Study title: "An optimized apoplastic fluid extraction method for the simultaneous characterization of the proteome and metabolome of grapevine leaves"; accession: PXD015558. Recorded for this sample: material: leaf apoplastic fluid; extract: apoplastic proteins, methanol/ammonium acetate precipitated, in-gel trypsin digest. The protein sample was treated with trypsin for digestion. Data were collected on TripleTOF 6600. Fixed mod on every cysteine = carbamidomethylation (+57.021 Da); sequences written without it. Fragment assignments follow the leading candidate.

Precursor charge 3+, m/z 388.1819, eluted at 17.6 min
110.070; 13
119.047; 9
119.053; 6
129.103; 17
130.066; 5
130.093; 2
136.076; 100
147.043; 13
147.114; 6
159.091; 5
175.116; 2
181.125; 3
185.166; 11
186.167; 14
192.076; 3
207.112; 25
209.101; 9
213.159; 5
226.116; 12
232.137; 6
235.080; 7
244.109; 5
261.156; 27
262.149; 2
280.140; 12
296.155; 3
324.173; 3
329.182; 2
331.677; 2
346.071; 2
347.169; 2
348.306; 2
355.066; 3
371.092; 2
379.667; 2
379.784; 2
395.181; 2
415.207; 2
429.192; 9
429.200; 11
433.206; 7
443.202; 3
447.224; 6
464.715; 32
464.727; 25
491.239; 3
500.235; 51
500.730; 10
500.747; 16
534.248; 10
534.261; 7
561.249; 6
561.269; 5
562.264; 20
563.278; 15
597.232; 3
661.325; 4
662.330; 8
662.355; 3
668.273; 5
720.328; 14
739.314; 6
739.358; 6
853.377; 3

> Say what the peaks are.
y1 147.114
y2 261.156
y4 433.206
y5 534.248
y6 720.328
y7²⁺ 429.200
y8²⁺ 464.715
y9²⁺ 500.235
b4 443.202
y1-H2O 129.103
y9-H2O²⁺ 491.239
a2 207.112
a4 415.207
internal-AH 209.101
internal-AAH 280.140
internal-AHW 395.181
imm(H) 110.070
imm(Y) 136.076
imm(W) 159.091
y9²⁺ M+1 500.730

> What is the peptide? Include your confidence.
YAAHWTGDNK
Posterior probability: 99%
Other contenders: none close

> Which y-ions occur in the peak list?
y1, y2, y4, y5, y6, y7, y8 and y9.